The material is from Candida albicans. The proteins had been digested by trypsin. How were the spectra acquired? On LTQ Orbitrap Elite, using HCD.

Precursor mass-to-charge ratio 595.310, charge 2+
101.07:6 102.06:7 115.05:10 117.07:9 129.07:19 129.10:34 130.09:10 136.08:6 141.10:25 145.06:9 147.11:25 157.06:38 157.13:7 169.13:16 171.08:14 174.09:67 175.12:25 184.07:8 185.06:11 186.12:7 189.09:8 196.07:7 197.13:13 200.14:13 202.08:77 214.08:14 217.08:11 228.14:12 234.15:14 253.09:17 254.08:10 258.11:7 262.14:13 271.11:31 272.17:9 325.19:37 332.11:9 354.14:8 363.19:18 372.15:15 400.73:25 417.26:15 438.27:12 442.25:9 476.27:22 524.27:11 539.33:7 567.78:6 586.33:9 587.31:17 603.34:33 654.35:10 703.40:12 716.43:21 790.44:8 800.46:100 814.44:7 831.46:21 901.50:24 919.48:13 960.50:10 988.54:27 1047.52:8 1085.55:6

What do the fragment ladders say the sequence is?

Neutral mass 1188.605 Da (precursor m/z 595.310, 2+).

We read the y series from the C-terminus, starting from water plus a proton (19.018):
y1 147.11: +128.09 = K
y2 262.14: +115.03 = D
y3 363.19: +101.05 = T
y4 476.27: +113.08 = L/I
y6 703.40: +227.13 = maybe A + R, or L/I + N, or Q + V; order not shown
y7 800.46: +97.06 = P
y8 901.50: +101.04 = T
y9 988.54: +87.04 = S
Spacing between the final y ion and MH+: 201.07 = maybe N + S; order not shown

So far the sequence reads <201.07>STP<227.13>LTDK, with masses in place of the unread parts. Each L may be isoleucine.

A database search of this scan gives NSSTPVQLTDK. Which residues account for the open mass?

NS accounts for the 201.07 gap (calc. 201.075).
VQ accounts for the 227.13 gap (calc. 227.127).
Its calculated mass is 1188.599 Da, and the precursor gives 1188.605.

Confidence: 99%
Fragment ions: y1 147.11 | y2 262.14 | y3 363.19 | y4 476.27 | y6 703.40 | y7 800.46 | y7^2 400.73 | y8 901.50 | y9 988.54 | b2 202.08 | y1-18 129.10 | y1-17 130.09 | y5-18 586.33 | y5-17 587.31 | y8-18^2 442.25 | b2-18 184.07 | b2-17 185.06 | b3-18 271.11 | b4-18 372.15 | a2 174.09 | int(PV-28) 169.13 | int(ST-18) 171.08 | int(ST) 189.09 | int(PV) 197.13 | int(VQ-28) 200.14 | int(TD) 217.08 | int(VQ) 228.14 | int(PVQ) 325.19 | int(PVQL) 438.27 | int(PVQLT) 539.33 | int(PVQLTD) 654.35 | imm Q 101.07